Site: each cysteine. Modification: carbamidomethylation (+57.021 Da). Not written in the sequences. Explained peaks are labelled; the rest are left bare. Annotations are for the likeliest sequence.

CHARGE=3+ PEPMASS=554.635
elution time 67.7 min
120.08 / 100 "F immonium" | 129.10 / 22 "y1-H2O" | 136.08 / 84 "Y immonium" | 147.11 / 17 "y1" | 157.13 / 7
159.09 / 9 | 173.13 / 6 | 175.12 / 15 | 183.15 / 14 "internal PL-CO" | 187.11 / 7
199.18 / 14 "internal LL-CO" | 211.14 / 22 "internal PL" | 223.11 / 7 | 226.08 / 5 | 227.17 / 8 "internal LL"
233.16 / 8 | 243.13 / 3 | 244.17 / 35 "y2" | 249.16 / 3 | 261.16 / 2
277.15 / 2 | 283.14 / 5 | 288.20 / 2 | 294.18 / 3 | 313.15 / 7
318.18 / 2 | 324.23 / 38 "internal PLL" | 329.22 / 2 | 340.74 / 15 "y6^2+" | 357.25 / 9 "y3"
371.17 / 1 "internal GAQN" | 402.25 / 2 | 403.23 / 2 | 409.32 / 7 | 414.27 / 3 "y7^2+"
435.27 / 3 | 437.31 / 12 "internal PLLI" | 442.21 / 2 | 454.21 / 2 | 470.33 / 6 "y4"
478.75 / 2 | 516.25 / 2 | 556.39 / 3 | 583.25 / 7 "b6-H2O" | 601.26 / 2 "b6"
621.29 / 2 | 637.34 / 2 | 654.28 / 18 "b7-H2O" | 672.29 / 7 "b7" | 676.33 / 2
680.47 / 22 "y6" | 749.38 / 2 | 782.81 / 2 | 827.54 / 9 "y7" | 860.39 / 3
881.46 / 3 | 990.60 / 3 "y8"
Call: ETGAQNAYFPLLIPK
P(correct): 0.99
Close rivals: none
Theoretical neutral mass: 1660.8825 Da
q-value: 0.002

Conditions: Proteins were proteolysed with trypsin. Spectra were acquired on Q Exactive HF.